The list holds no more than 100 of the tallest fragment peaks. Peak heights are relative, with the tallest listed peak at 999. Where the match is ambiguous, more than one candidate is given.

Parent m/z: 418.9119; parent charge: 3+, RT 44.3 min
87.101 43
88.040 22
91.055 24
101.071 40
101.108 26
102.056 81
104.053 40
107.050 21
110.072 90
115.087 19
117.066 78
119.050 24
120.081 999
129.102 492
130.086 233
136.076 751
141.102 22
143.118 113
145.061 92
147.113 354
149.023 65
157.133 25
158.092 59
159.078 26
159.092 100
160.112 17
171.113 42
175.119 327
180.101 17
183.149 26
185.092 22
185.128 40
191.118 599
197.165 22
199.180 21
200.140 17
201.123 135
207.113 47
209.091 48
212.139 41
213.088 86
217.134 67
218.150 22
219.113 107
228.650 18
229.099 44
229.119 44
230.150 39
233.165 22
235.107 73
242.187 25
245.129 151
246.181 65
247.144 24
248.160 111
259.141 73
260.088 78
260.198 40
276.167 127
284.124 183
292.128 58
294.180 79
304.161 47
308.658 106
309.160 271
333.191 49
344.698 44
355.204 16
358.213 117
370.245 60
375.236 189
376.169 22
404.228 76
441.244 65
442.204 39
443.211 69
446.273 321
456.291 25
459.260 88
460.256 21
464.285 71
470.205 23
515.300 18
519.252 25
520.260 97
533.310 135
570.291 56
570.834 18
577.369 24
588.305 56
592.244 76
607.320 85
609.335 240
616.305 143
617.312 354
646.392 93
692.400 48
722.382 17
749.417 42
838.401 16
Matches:
1. KLQYLYAVTR 99%
PTMs: none; Elemental formula: C59H95N15O15; Monoisotopic mass: 1253.7132 Da; Bond coverage: 8 of 9; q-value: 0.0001; Protein's organism: Myxococcus xanthus; Neutral mass: 1253.714 Da; Residues whose order the peaks leave open: K1-L2
Peak labels: 136.076 -> imm Y, 175.119 -> y1, 446.273 -> y4, 609.335 -> y5, 375.236 -> y3, 533.310 -> b4, 276.167 -> y2, 358.213 -> y3-NH3, 646.392 -> b5, 259.141 -> y2-NH3, 370.245 -> b3, 158.092 -> y1-NH3, 101.071 -> imm Q, 101.108 -> a1, 242.187 -> b2, 515.300 -> b4-H2O
Apparently also in the isolation window: SGDIGLFK (2+, m/z 418.73): 145.061 -> b2, 147.113 -> y1, 260.088 -> b3, 294.180 -> y2, 464.285 -> y4, 577.369 -> y5, 692.400 -> y6, 749.417 -> y7

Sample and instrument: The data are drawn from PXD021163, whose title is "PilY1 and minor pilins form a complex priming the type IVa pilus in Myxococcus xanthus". The sample originates from Myxococcus xanthus DK 1622. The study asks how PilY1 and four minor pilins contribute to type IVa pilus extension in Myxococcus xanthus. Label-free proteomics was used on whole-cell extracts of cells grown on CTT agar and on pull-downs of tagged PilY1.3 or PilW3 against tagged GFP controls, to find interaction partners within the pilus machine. Sample details: strain: DK1622 derivative. The peptides come from proteins digested with trypsin. Which instrument? Q Exactive.